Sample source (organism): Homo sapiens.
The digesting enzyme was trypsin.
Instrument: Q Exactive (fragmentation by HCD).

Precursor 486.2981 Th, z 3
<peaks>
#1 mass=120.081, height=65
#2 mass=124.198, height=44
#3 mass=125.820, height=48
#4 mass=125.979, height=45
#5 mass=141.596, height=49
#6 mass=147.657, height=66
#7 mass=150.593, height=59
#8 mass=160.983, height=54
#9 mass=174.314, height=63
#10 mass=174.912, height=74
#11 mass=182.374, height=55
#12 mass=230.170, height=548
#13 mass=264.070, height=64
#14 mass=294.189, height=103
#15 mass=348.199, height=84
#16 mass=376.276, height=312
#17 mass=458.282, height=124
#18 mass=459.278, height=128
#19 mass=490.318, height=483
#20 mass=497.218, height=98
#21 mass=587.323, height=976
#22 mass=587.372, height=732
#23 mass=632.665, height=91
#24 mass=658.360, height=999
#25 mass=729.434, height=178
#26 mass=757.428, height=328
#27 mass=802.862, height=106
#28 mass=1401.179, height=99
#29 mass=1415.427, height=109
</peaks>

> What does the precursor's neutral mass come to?
1455.872 Da = 3 × (m/z − 1.00728).

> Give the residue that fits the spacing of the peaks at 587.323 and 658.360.
The gap amounts to 71.037; the matching residue is alanine (A) at residue mass 71.037.

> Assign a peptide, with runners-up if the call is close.
[+229.1629]-EIDAVLPNK[+229.1629]
Probability: 99%
Competing matches: none in contention

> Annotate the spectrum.
b4 (658.360) | b3 (587.323) | y3 (587.372) | intact tag (230.170) | y2 (490.318) | b5 (757.428) | y1 (376.276) | a5 (729.434) | y3++ (294.189)

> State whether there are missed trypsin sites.
There are none.

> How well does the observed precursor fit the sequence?
The calculated value is m/z 486.2974, and the resulting error is +1.5 ppm.